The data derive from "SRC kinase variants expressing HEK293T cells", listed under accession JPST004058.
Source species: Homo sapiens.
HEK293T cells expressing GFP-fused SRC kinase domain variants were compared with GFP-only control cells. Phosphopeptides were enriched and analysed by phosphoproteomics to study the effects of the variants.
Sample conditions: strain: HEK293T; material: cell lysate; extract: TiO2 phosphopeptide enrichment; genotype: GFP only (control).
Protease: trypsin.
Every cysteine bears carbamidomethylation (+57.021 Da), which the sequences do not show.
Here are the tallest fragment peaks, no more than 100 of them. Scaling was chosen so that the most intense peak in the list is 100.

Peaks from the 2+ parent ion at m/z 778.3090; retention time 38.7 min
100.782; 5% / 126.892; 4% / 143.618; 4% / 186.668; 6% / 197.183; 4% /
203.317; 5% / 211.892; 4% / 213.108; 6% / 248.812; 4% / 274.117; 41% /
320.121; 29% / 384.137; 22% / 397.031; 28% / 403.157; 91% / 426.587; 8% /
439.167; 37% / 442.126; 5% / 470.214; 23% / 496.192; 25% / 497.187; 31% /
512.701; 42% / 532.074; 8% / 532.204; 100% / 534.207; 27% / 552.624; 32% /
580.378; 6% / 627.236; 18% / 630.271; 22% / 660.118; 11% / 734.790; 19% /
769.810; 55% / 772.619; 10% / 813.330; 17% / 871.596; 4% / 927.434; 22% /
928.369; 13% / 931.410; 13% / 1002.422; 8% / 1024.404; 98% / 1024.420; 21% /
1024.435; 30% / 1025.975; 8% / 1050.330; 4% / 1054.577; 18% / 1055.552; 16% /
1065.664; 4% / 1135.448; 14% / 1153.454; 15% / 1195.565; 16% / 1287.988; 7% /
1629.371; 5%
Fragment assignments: 439.167 (y3 +S[Phospho]PR), 496.192 (y4 +G), 627.236 (y5 +M), 1024.404 (y8 +PNW), 512.701 (y8²⁺), 1153.454 (y9 +E), 734.790 (y11²⁺ +WE), 274.117 (b2 +SW), 403.157 (b3 +E), 532.204 (b4 +E), 1135.448 (y9-H2O)
Proposed sequence: SWEEPNWMGS[Phospho]PR (confidence 99%)
Elemental formula: C65H91N18O23PS
Calculated mass: 1554.5963 Da
Share of listed intensity explained: 47%
Bond coverage: 7 of 11
From protein: Mitochondrial dynamics protein MIEF1 (MIEF1, Q9NQG6)
Taxon: Homo sapiens
Observed mass: 1554.603 Da
Stretches of unproven order: P5-W7, S10-R12